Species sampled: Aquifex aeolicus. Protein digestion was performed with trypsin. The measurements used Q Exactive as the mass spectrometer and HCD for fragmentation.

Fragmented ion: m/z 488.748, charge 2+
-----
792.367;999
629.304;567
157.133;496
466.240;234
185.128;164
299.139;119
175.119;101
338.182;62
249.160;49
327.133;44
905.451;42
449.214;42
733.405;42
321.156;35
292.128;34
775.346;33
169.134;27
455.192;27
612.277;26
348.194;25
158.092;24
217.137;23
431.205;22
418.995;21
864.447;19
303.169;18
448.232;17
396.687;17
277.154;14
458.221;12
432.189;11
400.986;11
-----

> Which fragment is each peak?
{"175.119": "y_1 +R", "338.182": "y_2 +Y", "466.240": "y_3 +Q", "629.304": "y_4 +Y", "792.367": "y_5 +Y", "396.687": "y_5^2", "905.451": "y_6 +L", "185.128": "b_2 +AL", "348.194": "b_3 +Y", "158.092": "y_1-NH3", "321.156": "y_2-NH3", "448.232": "y_3-H2O", "449.214": "y_3-NH3", "612.277": "y_4-NH3", "775.346": "y_5-NH3", "157.133": "a_2", "249.160": "int LY-CO", "277.154": "int LY", "292.128": "int YQ", "299.139": "int YY-CO", "327.133": "int YY", "455.192": "int YYQ"}

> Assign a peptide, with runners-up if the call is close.
* ALYYQYR, 99%

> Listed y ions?
y1, y2, y3, y4, y5 and y6.

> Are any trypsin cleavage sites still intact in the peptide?
No missed cleavages.

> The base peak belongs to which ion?
m/z: 792.367 | Ion: y_5 | Description: the last 5 residues (YYQYR), charge 1+

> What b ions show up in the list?
b2 and b3.